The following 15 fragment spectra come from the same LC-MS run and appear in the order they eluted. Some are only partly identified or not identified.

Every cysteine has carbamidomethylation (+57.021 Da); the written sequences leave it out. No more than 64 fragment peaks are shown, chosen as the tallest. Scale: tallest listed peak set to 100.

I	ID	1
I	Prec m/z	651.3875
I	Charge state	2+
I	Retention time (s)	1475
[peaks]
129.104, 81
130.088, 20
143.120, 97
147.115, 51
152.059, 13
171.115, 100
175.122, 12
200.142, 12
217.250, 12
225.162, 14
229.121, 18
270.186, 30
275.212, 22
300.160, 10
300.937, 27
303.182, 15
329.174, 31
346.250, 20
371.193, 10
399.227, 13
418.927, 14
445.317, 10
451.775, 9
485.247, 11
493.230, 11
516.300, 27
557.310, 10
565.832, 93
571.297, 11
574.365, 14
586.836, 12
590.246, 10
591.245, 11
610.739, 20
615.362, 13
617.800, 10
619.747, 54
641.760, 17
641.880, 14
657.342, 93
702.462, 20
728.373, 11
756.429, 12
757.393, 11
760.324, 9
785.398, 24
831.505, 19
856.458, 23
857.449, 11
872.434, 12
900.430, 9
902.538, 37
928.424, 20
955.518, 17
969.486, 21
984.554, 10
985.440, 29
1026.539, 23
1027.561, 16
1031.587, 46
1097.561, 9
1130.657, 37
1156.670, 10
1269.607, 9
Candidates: unidentified

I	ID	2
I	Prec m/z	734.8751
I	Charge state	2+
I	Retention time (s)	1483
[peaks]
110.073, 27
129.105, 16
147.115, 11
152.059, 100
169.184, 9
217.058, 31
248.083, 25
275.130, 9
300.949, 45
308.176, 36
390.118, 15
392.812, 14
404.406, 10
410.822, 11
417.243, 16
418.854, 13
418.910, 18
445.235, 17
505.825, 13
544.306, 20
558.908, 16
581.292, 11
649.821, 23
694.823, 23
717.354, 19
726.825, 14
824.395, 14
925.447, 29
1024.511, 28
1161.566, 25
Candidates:
1) GIHHVTAMTSSAEK - very likely, 90%
Assignments: 147.115 [y1+] | 824.395 [y8+] | 925.447 [y9+] | 1024.511 [y10+] | 1161.566 [y11+] | 581.292 [y11++] | 649.821 [y12++] | 308.176 [b3+] | 445.235 [b4+] | 544.306 [b5+] | 129.105 [y1-H2O+] | 417.243 [a4+] | 110.073 [imm. H]

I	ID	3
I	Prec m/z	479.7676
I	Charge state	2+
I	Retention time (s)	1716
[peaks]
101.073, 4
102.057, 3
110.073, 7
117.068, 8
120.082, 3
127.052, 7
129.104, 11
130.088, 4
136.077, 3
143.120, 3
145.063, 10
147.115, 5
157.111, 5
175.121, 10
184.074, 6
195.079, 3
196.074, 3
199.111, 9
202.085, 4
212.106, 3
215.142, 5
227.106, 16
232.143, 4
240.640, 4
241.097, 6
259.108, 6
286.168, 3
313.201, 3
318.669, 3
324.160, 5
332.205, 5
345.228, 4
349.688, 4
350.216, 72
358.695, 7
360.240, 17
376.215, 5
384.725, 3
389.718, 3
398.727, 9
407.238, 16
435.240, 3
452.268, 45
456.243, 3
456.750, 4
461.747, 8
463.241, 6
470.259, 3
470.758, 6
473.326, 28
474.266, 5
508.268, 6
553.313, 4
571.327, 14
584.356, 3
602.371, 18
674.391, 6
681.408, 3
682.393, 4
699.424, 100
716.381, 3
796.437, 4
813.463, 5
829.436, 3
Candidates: none found

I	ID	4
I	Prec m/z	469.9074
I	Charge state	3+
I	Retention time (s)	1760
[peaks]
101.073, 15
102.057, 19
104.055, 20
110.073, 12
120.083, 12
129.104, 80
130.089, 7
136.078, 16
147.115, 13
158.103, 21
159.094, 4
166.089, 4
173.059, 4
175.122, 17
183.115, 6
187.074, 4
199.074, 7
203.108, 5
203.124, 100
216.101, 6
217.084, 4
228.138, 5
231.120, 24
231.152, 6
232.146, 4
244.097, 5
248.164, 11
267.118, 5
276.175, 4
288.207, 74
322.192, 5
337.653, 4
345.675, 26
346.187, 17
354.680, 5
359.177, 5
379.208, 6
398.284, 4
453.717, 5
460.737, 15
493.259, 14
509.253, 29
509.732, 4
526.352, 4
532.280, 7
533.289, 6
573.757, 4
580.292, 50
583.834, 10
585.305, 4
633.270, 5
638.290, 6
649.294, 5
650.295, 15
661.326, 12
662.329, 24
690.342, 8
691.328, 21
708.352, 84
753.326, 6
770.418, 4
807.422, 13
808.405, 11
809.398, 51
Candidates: no peptide assigned

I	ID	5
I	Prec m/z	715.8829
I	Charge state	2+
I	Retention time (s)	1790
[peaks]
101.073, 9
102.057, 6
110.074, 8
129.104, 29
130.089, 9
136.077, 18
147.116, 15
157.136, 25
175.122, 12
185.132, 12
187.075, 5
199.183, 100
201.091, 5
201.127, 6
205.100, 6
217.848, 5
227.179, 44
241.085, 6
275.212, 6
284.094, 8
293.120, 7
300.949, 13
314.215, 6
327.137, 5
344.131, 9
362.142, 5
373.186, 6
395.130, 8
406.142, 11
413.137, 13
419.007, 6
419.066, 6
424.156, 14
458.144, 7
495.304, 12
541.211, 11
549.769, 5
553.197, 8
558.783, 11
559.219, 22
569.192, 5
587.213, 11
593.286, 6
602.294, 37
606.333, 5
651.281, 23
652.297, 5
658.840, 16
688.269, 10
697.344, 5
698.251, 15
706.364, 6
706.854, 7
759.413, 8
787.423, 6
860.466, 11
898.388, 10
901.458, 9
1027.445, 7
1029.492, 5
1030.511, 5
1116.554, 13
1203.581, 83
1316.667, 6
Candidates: unknown

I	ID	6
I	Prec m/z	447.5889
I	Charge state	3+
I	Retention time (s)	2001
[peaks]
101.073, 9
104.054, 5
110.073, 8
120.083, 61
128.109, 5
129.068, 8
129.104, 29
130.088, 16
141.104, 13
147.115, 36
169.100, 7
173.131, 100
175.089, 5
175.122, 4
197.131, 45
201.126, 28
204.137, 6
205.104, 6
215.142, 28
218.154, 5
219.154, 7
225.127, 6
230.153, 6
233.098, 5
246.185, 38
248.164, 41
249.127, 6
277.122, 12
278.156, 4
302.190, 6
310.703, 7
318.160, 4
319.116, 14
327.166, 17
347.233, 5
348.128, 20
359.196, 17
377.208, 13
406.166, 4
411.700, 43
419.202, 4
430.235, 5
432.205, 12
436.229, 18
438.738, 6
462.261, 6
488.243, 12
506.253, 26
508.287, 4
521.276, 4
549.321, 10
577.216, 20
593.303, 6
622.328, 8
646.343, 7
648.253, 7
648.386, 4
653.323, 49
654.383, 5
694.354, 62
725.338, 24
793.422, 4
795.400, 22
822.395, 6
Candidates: unidentified

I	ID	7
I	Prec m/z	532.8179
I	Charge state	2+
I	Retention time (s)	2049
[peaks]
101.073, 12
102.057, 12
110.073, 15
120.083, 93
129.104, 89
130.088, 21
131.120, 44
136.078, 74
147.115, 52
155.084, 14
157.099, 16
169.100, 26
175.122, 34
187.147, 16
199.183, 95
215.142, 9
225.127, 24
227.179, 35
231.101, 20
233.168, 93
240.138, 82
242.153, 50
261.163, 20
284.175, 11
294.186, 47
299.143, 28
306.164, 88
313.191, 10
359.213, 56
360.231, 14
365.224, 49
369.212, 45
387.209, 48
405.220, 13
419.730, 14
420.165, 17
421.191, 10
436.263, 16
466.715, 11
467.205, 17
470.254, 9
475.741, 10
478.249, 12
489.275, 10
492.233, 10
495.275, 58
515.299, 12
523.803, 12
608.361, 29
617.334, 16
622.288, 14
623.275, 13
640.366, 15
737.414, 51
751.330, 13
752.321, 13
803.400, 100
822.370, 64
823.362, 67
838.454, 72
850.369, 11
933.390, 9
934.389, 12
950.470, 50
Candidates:
1) LLTELPNHK - very likely, 85%
2) other - long shot, 15%
Assignments: 147.115 [y1+] | 284.175 [y2+] | 495.275 [y4+] | 608.361 [y5+] | 838.454 [y7+] | 419.730 [y7++] | 227.179 [b2+] | 129.104 [y1-H2O+] | 130.088 [y1-NH3+] | 478.249 [y4-NH3+] | 199.183 [a2+] | 102.057 [imm. E] | 110.073 [imm. H]
Likely interfering peptide: IQAEMANMR, charge 2, m/z 532.26; its peaks: 175.122 [y1+] | 242.153 [b2+] | 306.164 [y2+] | 313.191 [b3+] | 622.288 [y5+] | 751.330 [y6+] | 822.370 [y7+]

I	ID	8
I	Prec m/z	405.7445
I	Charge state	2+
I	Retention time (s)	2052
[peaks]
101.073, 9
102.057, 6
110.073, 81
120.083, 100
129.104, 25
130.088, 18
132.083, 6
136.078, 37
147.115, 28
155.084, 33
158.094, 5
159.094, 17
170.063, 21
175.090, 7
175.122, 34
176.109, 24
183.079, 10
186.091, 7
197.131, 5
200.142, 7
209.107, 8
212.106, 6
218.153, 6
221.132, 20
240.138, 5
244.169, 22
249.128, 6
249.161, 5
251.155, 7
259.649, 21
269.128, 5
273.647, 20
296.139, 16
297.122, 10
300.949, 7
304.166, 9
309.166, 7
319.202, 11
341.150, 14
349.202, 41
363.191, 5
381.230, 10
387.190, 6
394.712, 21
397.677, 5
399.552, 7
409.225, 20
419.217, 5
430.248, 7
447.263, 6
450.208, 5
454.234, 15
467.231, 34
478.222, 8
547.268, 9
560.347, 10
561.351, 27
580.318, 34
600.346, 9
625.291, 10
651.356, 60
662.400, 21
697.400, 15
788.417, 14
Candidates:
1) LPNEIPK - very likely, 85%
2) other - long shot, 15%
Assignments: 147.115 [y1+] | 244.169 [y2+] | 600.346 [y5+] | 697.400 [y6+] | 349.202 [y6++] | 454.234 [b4+] | 129.104 [y1-H2O+] | 130.088 [y1-NH3+] | 102.057 [imm. E]
Likely interfering peptide: QANLHALYER, charge 3, m/z 405.55; its peaks: 175.122 [y1+] | 304.166 [y2+] | 467.231 [y3+] | 580.318 [y4+] | 651.356 [y5+] | 788.417 [y6+]

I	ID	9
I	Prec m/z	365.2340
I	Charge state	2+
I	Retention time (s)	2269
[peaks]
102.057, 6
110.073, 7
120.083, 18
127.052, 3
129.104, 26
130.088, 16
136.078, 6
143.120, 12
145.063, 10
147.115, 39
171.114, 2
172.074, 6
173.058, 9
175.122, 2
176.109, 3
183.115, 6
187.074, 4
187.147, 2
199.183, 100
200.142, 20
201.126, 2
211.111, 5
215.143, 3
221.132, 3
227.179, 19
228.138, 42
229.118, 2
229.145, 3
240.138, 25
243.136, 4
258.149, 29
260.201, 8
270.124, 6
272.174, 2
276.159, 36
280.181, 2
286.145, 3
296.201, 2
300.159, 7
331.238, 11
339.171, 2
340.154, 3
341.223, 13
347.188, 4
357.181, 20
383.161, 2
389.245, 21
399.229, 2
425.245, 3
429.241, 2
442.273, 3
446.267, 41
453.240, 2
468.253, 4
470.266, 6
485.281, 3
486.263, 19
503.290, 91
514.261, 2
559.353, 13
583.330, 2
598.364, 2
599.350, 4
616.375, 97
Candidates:
1) AVDLALK - toss-up, 50%
2) IIAGDIK - long shot, 10%
3) other - toss-up, 40%
Assignments, assuming the first: 147.115 [y1+] | 260.201 [y2+] | 331.238 [y3+] | 559.353 [y5+] | 280.181 [y5++] | 171.114 [b2+] | 286.145 [b3+] | 399.229 [b4+] | 470.266 [b5+] | 129.104 [y1-H2O+] | 130.088 [y1-NH3+] | 143.120 [a2+] | 258.149 [a3+] | 442.273 [a5+]

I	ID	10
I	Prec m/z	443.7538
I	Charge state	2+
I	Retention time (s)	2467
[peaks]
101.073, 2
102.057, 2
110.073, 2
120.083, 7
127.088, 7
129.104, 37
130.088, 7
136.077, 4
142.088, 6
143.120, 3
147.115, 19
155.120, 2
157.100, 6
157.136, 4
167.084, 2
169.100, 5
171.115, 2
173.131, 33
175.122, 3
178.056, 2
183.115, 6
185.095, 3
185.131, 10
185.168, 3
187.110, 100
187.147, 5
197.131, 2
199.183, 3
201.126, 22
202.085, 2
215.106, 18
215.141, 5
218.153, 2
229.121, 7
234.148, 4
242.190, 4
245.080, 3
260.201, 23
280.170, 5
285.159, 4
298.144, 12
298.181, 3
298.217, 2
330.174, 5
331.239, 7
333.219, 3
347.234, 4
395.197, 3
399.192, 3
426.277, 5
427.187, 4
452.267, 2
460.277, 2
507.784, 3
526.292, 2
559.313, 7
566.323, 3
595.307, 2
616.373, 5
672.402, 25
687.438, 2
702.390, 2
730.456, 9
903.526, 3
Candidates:
1) DVLDPSLK - likely, 80%
2) other - long shot, 20%
Assignments: 147.115 [y1+] | 260.201 [y2+] | 347.234 [y3+] | 559.313 [y5+] | 672.402 [y6+] | 215.106 [b2+] | 129.104 [y1-H2O+] | 130.088 [y1-NH3+] | 242.190 [y2-H2O+] | 426.277 [y4-H2O+] | 187.110 [a2+] | 157.100 [int(PS-CO)] | 167.084 [int(PS-H2O)] | 173.131 [int(SL-CO)] | 183.115 [int(SL-H2O)] | 185.095 [int(PS)] | 201.126 [int(SL)] | 229.121 [int(LD)] | 280.170 [int(PSL-H2O)] | 298.181 [int(PSL)]

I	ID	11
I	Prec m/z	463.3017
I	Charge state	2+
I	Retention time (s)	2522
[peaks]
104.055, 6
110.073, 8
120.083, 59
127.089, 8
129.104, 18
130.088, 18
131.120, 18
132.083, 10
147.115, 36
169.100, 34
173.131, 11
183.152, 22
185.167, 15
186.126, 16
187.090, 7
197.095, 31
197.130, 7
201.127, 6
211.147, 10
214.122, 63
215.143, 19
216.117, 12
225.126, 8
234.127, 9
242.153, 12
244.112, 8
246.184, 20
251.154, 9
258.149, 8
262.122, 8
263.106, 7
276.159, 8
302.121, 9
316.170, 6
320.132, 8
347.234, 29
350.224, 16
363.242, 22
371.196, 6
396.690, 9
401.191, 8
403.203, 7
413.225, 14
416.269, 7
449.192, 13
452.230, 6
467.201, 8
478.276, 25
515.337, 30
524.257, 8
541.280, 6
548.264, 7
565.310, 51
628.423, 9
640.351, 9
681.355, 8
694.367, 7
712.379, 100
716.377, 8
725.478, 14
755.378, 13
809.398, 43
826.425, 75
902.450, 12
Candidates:
1) LSPIVIQR - likely, 70%
2) other - long shot, 30%
Assignments: 416.269 [y3+] | 515.337 [y4+] | 628.423 [y5+] | 725.478 [y6+] | 363.242 [y6++] | 201.127 [b2+] | 173.131 [a2+]
Likely interfering peptide: LQELFDVQHEK, charge 3, m/z 462.58; its peaks: 147.115 [y1+] | 242.153 [b2+] | 276.159 [y2+] | 371.196 [b3+] | 541.280 [y4+] | 640.351 [y5+] | 755.378 [y6+] | 902.450 [y7+]

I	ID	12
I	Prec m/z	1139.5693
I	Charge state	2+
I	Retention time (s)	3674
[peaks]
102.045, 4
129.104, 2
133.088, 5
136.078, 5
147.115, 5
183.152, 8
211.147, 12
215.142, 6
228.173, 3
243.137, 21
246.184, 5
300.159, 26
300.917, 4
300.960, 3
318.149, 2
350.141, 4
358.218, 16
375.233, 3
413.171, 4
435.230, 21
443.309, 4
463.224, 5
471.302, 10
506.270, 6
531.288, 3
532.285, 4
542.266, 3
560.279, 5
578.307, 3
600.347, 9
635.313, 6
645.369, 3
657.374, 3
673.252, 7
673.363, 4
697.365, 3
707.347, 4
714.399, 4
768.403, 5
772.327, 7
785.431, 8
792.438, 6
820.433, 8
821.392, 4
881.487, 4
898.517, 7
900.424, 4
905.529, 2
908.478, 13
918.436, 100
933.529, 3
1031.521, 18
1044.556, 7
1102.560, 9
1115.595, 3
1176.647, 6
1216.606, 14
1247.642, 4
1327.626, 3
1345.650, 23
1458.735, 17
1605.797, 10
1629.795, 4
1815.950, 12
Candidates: unassigned

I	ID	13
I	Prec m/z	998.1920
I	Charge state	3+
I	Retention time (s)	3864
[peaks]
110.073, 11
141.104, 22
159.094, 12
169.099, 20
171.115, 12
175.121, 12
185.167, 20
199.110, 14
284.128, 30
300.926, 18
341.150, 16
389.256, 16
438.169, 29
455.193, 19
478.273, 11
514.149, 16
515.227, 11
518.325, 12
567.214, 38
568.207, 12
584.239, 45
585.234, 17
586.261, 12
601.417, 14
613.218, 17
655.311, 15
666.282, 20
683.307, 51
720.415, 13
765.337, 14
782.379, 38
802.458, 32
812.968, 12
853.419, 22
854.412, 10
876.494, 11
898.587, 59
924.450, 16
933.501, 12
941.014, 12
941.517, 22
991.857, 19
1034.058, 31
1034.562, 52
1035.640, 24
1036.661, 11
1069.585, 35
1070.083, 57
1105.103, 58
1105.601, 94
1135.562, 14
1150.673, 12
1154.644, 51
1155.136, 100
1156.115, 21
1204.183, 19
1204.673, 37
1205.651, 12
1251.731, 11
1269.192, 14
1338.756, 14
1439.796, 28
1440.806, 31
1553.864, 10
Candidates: no confident match

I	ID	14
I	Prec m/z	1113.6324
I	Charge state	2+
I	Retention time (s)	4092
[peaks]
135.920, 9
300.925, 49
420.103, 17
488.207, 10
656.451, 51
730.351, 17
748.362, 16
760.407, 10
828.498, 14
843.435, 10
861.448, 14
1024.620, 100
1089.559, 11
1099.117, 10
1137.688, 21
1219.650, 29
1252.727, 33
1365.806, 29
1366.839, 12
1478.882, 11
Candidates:
1) LTADEAFLLDLPVGDPSLIVK - very likely, 90%
Assignments: 656.451 [y6+] | 828.498 [y8+] | 1024.620 [y10+] | 1137.688 [y11+] | 1252.727 [y12+] | 1365.806 [y13+] | 1478.882 [y14+] | 748.362 [b7+] | 861.448 [b8+] | 1089.559 [b10+] | 730.351 [b7-H2O+] | 843.435 [b8-H2O+]

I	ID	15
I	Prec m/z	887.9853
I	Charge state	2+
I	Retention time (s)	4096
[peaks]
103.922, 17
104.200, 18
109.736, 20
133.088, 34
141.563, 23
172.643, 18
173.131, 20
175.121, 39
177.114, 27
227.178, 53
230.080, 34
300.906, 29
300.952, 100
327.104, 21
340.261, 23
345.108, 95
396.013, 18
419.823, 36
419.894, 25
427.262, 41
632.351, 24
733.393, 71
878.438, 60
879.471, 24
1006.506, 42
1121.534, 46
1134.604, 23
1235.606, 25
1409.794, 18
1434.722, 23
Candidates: not identified

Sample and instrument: For digestion, trypsin was used. Measured on Q Exactive HF-X (HCD).